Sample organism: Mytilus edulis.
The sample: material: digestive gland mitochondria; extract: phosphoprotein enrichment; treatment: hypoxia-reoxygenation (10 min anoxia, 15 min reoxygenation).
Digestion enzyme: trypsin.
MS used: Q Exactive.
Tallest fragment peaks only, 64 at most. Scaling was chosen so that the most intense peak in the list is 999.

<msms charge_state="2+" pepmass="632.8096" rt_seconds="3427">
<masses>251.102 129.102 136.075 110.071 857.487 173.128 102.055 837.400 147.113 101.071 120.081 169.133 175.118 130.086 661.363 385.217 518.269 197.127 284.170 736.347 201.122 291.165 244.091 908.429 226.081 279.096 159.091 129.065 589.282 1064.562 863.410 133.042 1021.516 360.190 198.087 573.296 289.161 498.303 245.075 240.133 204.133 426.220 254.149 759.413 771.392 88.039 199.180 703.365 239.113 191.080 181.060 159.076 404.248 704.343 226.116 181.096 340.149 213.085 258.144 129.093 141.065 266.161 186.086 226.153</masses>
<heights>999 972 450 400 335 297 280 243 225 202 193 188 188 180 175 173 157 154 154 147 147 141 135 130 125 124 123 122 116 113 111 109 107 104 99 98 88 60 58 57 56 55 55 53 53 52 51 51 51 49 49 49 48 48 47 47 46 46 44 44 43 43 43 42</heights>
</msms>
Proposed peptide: QDLATFYHNR
Reliability: very high, 99%
Mods: none | Calculated mass: 1263.5996 Da | Precursor error: +4.0 ppm | Explained intensity: 28% | Cleavages seen: 8 of 9 | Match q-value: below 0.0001 | Protein: TOM70 (MEDL_47691, A0A8S3TN41) | Order not shown by the fragments: Q1-D2
Peak identities:
ion	m/z
Imm-D	88.039
a(1)	101.071
Imm-H	110.071
Imm-F	120.081
Imm-Y	136.075
y(1)	175.118
b(2)-H2O	226.081
b(2)	244.091
y(2)	289.161
b(3)-NH3	340.149
y(3)	426.220
y(4)	589.282
y(5)	736.347
y(6)	837.400
y(7)	908.429
y(8)	1021.516